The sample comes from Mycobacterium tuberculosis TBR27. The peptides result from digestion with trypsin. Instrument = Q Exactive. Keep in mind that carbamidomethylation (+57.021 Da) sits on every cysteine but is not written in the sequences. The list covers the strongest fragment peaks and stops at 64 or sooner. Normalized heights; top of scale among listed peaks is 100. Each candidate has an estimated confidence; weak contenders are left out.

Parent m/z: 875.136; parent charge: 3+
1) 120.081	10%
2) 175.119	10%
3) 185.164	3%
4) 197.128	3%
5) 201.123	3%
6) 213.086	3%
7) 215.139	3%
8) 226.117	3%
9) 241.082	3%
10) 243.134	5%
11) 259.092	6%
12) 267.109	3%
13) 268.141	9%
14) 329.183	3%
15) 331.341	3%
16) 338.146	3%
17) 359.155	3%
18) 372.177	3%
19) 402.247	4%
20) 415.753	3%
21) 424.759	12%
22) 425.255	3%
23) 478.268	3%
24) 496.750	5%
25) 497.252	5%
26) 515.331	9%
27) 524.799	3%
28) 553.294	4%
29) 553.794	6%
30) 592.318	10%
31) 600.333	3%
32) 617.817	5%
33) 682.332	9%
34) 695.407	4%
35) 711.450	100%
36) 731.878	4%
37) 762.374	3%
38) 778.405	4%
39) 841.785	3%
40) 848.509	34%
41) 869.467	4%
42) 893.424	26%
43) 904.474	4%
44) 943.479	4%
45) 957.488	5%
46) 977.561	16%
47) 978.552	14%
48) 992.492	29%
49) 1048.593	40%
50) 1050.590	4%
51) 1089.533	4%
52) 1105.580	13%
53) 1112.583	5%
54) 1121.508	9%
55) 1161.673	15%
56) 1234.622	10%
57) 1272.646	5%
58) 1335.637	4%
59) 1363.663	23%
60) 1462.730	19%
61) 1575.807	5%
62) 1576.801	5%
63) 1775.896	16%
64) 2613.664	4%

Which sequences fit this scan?
  [-17.0265]-QRPQVWDVLEEVIAEHPVLLNR 0.99

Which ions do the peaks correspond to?
711.450 -> y6, 1048.593 -> y9, 848.509 -> y7, 992.492 -> b8, 893.424 -> b7, 1363.663 -> b11, 1462.730 -> b12, 977.561 -> y8, 1775.896 -> b15, 1161.673 -> y10, 978.552 -> y8 M+1, 1105.580 -> b9, 424.759 -> y7^2, 175.119 -> y1, 592.318 -> b5, 1234.622 -> b10, 682.332 -> b11^2, 268.141 -> b2, 515.331 -> y4, 259.092 -> internal EE, 553.794 -> b9^2 M+1, 1576.801 -> b13 M+1, 497.252 -> b8^2 M+1, 496.750 -> b8^2, 617.817 -> b10^2, 243.134 -> internal LE, 1575.807 -> b13, 553.294 -> b9^2, 731.878 -> b12^2, 402.247 -> y3, 869.467 -> parent-NH3^3, 778.405 -> b6, 425.255 -> y7^2 M+1, 372.177 -> internal LEE, 241.082 -> internal EE-H2O, 197.128 -> internal PV, 226.117 -> internal PQ, 524.799 -> y9^2, 338.146 -> internal AEH, 267.109 -> internal EH, 215.139 -> internal LE-CO